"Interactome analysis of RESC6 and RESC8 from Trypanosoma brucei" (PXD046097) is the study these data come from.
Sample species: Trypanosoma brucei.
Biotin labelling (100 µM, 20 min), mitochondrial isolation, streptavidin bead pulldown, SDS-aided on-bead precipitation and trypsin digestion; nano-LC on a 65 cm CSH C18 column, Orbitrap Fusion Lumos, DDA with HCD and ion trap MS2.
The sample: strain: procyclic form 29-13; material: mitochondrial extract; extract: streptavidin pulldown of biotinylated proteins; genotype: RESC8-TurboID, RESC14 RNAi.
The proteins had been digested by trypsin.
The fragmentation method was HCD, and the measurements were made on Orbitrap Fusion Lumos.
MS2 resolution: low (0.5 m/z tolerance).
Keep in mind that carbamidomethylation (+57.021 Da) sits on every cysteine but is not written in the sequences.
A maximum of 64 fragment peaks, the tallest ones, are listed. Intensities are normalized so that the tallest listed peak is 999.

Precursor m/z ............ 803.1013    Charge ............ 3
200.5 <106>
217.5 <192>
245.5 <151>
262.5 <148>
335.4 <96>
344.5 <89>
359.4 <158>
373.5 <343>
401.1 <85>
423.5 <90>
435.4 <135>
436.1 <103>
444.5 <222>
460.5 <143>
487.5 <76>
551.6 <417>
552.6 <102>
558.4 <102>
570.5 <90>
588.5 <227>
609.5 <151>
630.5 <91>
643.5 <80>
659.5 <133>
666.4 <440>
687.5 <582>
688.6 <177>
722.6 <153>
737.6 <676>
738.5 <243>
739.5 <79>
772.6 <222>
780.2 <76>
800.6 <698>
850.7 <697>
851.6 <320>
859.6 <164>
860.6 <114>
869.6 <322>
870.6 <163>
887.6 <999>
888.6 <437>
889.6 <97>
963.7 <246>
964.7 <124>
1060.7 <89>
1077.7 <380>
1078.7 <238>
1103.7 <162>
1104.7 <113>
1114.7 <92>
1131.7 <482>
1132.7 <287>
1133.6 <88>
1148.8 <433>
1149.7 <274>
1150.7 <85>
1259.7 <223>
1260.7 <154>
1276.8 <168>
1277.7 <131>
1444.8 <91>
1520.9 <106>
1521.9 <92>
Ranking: {"RSDQTVISPFQANLIADTFRK": "almost certain"}
PTMs: none | Matched intensity: 73% | Bonds covered: 13 of 20 | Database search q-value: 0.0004 | From protein: RNA-editing substrate-binding complex 8 protein HEAT repeats domain-containing protein (Tb10.6k15.0150, Q389W4) | Position in protein: 74-94 | Taxon: Trypanosoma brucei | Residues the ladder does not order: R1-D3, P9-F10, A16-D17, T18-K21
Identified fragments:
200.5 <106> <?>
217.5 <192> <?>
245.5 <151> <?>
262.5 <148> <?>
335.4 <96> <?>
344.5 <89> <b6^2>
359.4 <158> <b3>
373.5 <343> <?>
401.1 <85> <b7^2>
423.5 <90> <?>
435.4 <135> <?>
436.1 <103> <?>
444.5 <222> <b8^2>
460.5 <143> <?>
487.5 <76> <b4>
551.6 <417> <y4>
552.6 <102> <y4 isotope>
558.4 <102> <?>
570.5 <90> <?>
588.5 <227> <b5>
609.5 <151> <?>
630.5 <91> <?>
643.5 <80> <?>
659.5 <133> <a6>
666.4 <440> <?>
687.5 <582> <b6>
688.6 <177> <b6 isotope>
722.6 <153> <?>
737.6 <676> <y6>
738.5 <243> <y6 isotope>
739.5 <79> <?>
772.6 <222> <?>
780.2 <76> <?>
800.6 <698> <b7>
850.7 <697> <y7>
851.6 <320> <y7 isotope>
859.6 <164> <a8>
860.6 <114> <?>
869.6 <322> <b8-H2O>
870.6 <163> <?>
887.6 <999> <b8>
888.6 <437> <b8 isotope>
889.6 <97> <?>
963.7 <246> <y8>
964.7 <124> <y8 isotope>
1060.7 <89> <y9-NH3>
1077.7 <380> <y9>
1078.7 <238> <y9 isotope>
1103.7 <162> <?>
1104.7 <113> <?>
1114.7 <92> <b10-NH3>
1131.7 <482> <b10>
1132.7 <287> <b10 isotope>
1133.6 <88> <?>
1148.8 <433> <y10>
1149.7 <274> <y10 isotope>
1150.7 <85> <?>
1259.7 <223> <b11>
1260.7 <154> <b11 isotope>
1276.8 <168> <y11>
1277.7 <131> <y11 isotope>
1444.8 <91> <b13>
1520.9 <106> <y13>
1521.9 <92> <y13 isotope>